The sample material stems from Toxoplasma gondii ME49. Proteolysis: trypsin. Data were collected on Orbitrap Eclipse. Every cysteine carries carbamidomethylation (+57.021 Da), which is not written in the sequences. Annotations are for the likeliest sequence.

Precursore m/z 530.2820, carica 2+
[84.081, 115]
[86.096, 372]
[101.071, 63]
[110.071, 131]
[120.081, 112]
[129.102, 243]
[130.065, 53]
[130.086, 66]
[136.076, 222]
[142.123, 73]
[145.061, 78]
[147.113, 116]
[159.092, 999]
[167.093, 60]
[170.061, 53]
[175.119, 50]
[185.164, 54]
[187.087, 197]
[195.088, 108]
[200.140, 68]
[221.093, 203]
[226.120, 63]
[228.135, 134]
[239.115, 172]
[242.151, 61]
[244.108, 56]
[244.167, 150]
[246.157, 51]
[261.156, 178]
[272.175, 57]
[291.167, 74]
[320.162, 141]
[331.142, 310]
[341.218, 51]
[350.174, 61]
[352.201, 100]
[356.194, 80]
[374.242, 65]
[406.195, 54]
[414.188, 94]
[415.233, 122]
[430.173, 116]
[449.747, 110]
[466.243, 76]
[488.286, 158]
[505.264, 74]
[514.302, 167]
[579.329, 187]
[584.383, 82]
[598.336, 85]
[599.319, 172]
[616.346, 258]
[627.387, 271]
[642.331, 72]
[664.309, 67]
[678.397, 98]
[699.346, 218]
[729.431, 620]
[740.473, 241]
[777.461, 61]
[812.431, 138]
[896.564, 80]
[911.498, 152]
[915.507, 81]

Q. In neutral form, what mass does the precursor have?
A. Take the m/z, subtract 1.00728, multiply what remains by 2, and you get 1058.549 Da.

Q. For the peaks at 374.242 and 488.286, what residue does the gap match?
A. For a gap of 114.044, the match is asparagine (N), with residue mass 114.043.

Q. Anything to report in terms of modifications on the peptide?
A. No, nothing to report.

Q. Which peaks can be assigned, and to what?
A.
y1 +K: 147.113
y2 +N: 261.156
y3 +L: 374.242
y4 +N: 488.286
y5 +Q: 616.346
y6 +L: 729.431
y7 +W: 915.507
b2 +SG: 145.061
b3 +W: 331.142
y1-H2O: 129.102
y1-NH3: 130.086
y5-NH3: 599.319
y7-NH3++: 449.747
LQN internal: 356.194
immonium K-NH3: 84.081
immonium L/I: 86.096
immonium Q: 101.071
immonium W: 159.092

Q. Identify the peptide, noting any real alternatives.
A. SGWLQNLNK
Est. probability: 99%

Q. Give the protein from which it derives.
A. Micronemal protein 15 (MIC15, Q1PA41), residues 556 to 564.

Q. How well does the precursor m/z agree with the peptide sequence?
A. Error -1.4 ppm vs. calculated m/z 530.2827.

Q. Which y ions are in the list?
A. y1, y2, y3, y4, y5, y6 and y7.

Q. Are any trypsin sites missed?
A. It has none.